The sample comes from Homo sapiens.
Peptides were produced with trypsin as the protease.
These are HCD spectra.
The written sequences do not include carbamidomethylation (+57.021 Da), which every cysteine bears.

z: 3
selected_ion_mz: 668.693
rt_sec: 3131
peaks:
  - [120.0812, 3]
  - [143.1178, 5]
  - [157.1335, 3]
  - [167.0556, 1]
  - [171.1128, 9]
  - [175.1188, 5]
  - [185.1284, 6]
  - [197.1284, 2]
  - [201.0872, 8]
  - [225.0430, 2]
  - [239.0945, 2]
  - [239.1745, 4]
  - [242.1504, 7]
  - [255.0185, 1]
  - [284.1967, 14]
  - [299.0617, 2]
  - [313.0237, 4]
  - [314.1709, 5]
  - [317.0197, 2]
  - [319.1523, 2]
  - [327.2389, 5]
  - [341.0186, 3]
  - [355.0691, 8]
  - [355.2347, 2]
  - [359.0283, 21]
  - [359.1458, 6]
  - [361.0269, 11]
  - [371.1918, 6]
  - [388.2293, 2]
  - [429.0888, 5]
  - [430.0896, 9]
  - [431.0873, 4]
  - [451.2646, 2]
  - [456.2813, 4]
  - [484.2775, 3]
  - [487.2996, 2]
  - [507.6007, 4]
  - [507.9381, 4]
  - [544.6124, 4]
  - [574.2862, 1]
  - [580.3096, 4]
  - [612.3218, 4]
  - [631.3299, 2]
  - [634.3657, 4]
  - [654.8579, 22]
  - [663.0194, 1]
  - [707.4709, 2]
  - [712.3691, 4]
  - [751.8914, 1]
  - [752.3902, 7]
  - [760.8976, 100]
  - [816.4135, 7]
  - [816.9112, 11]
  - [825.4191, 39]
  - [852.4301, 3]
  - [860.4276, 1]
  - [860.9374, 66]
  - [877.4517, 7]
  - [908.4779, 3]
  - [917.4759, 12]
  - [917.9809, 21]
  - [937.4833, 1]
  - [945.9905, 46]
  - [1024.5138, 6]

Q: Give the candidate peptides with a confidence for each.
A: LGLAEPDMLRKAEEYLR, 0.99

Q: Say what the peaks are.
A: 143.1178 [a2]; 157.1335 [internal LA-28]; 171.1128 [b2]; 175.1188 [y1]; 185.1284 [internal LA]; 201.0872 [internal AE]; 242.1504 [internal GLA]; 284.1967 [b3]; 314.1709 [internal LAE]; 327.2389 [a4]; 355.2347 [b4]; 371.1918 [internal GLAE]; 451.2646 [y3]; 456.2813 [a5]; 484.2775 [b5]; 580.3096 [y4]; 654.8579 [y10(2+)]; 663.0194 [prec-17(3+)]; 712.3691 [y11(2+)]; 751.8914 [y12-18(2+)]; 752.3902 [y12-17(2+)]; 760.8976 [y12(2+)]; 816.4135 [y13-18(2+)]; 816.9112 [y13-17(2+)]; 825.4191 [y13(2+)]; 852.4301 [y14-17(2+)]; 860.9374 [y14(2+)]; 908.4779 [y7]; 917.4759 [y15(2+)]; 917.9809 [y15(2+) M+1]; 937.4833 [y16-17(2+)]; 945.9905 [y16(2+)]

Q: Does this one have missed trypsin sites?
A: Count: 2. Location: after R10 and K11.

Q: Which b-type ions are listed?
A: b2, b3, b4 and b5.

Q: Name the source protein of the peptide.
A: Origin recognition complex subunit 6 (ORC6, Q9Y5N6), residues 13 to 29.

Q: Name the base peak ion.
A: The peak at m/z 760.8976 is y12(2+): the last 12 residues (PDMLRKAEEYLR), charge 2+.